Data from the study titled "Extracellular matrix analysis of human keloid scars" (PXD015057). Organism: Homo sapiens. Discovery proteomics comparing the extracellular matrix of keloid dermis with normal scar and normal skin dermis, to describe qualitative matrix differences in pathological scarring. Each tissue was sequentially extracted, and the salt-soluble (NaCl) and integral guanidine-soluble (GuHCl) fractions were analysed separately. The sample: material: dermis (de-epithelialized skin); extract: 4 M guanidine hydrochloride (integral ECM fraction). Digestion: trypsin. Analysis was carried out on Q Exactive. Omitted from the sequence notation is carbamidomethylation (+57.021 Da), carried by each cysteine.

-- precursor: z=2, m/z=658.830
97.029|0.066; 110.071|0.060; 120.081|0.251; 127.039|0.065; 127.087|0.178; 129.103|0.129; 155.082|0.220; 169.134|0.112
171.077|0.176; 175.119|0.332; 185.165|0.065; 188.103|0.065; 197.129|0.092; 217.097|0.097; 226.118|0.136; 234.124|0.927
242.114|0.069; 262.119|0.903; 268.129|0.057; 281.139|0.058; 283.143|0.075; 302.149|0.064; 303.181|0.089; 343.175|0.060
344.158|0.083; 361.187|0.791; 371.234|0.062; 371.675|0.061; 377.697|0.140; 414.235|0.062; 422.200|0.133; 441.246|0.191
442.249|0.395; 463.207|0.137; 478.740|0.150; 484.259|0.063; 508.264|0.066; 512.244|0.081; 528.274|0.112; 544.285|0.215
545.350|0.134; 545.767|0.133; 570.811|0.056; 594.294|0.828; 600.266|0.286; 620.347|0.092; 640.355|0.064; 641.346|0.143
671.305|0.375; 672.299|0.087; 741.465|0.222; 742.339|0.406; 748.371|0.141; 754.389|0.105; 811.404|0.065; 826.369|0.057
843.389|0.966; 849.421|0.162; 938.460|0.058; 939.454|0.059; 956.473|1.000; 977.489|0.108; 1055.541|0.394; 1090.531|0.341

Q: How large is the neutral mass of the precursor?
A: That works out to 1315.645 Da: (m/z − 1.00728) × 2.

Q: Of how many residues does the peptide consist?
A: A total of 12 residues.

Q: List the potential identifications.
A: NFVLTAAHCAGR (prob. 99%)

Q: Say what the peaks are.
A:
956.473  y9
843.389  y8
234.124  a2
262.119  b2
361.187  b3
742.339  y7
1055.541  y10
671.305  y6
175.119  y1
600.266  y5
120.081  Imm-F
478.740  y9²⁺
463.207  y4
422.200  y8²⁺
528.274  y10²⁺
303.181  y3
344.158  b3-NH3
371.675  y7²⁺
110.071  Imm-H
343.175  b3-H2O
939.454  y9-NH3
938.460  y9-H2O
826.369  y8-NH3

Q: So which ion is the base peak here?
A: The ion at m/z 956.473 is y9, corresponding to the last 9 residues (LTAAHCAGR), charge 1+.